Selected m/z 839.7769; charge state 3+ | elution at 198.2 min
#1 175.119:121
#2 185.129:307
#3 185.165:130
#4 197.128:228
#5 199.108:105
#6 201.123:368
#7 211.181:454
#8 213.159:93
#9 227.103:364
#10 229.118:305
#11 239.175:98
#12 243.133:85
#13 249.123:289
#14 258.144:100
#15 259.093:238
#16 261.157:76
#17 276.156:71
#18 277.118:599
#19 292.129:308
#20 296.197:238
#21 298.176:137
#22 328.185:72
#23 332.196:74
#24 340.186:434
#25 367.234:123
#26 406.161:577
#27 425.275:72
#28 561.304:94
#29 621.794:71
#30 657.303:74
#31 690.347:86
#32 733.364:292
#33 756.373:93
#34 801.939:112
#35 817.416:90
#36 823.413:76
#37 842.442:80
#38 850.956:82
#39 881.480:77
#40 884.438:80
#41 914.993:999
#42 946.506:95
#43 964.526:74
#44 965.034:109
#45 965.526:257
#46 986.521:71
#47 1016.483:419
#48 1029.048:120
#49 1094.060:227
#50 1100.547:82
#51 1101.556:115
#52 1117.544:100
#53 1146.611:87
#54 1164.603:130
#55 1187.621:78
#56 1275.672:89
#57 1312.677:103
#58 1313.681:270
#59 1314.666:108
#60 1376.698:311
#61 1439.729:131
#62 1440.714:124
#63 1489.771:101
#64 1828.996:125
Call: ALFEEVPELLTEAEKKEWVEK - 99%
Chemical formula: C116H181N25O37
Monoisotopic mass: 2516.3050 Da
Precursor error: +1.5 ppm
Matched intensity: 33%
Bond coverage: 13 of 20
Species: Homo sapiens
Observed mass: 2516.309 Da
Residues the ladder does not order: A1-L2, P7-E8, A13-K16, W18-V19, E20-K21
Matched peaks:
y(15)++	914.993
int. FEE	406.161
int. PEL	340.186
y(11)	1376.698
b(2)	185.129
y(15)	1828.996
y(17)++	1029.048
y(13)++	801.939
y(16)++ isotope	965.034
y(12)	1489.771
y(2)-H2O	258.144
y(4)	561.304
y(10)	1275.672
y(9)	1146.611
y(5)	690.347
y(16)++	964.526
b(3)	332.196
y(2)	276.156

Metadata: The biological material was derived from Homo sapiens. Enzyme: trypsin. The method of fragmentation was HCD.